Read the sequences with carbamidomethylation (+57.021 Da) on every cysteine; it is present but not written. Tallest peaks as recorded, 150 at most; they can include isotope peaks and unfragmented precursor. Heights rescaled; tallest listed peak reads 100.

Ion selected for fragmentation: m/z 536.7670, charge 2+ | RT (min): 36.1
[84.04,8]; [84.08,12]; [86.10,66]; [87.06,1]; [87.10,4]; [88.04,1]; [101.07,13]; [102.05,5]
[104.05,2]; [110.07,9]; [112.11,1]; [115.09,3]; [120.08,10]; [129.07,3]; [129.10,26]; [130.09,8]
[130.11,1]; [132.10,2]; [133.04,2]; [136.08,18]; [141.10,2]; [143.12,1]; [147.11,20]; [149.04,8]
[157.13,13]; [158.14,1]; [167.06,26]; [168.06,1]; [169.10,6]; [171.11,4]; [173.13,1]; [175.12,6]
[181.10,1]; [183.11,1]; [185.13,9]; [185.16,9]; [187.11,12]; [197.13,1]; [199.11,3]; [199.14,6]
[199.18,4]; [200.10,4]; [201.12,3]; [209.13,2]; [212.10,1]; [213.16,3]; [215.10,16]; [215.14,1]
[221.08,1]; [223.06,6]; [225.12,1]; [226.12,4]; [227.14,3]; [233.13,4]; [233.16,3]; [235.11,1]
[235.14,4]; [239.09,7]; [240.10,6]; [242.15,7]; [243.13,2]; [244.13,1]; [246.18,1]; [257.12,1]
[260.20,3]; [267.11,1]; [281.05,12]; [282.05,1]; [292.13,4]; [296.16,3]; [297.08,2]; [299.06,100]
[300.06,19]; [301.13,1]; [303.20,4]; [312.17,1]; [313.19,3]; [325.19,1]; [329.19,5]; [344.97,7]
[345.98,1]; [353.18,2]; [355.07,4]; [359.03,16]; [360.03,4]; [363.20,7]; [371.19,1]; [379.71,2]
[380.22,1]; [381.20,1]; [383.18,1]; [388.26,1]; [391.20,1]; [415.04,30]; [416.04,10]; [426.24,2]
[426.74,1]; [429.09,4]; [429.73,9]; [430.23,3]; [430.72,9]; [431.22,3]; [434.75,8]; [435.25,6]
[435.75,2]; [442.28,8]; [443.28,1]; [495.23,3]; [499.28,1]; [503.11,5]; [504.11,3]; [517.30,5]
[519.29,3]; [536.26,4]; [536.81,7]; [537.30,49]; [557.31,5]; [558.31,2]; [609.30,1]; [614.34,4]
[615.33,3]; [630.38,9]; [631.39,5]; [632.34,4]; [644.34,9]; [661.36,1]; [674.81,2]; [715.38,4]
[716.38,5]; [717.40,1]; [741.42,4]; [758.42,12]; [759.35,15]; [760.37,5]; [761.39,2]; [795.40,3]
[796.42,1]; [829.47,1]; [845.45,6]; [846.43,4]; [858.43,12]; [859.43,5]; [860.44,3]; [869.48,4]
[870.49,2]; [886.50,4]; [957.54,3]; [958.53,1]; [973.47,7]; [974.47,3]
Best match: VDVDSDIGPR (near certain)
Modifications: none | Calculated monoisotopic mass: 1071.5197 Da | Matched intensity: 21% | Backbone bonds with an ion: 8 of 9 | Observed mass: 1071.519 Da | Order not fixed by the main ion series: G8-P9
Fragment assignments: 86.10 = imm. L/I, 87.10 = imm. L/I+i, 88.04 = imm. D, 175.12 = y(1), 187.11 = a(2), 215.10 = b(2), 296.16 = b(3)-18, 312.17 = y(3)-17, 329.19 = y(3), 429.73 = y(8)^2, 430.23 = y(8)^2+i, 442.28 = y(4), 443.28 = y(4)+i, 557.31 = y(5), 558.31 = y(5)+i, 644.34 = y(6), 759.35 = y(7), 858.43 = y(8), 859.43 = y(8)+i, 860.44 = y(8)+2i, 973.47 = y(9), 974.47 = y(9)+i

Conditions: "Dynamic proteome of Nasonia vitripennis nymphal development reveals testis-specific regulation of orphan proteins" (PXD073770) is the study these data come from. The biological material was derived from Nasonia vitripennis. enzyme=trypsin. Data were collected on Q Exactive HF.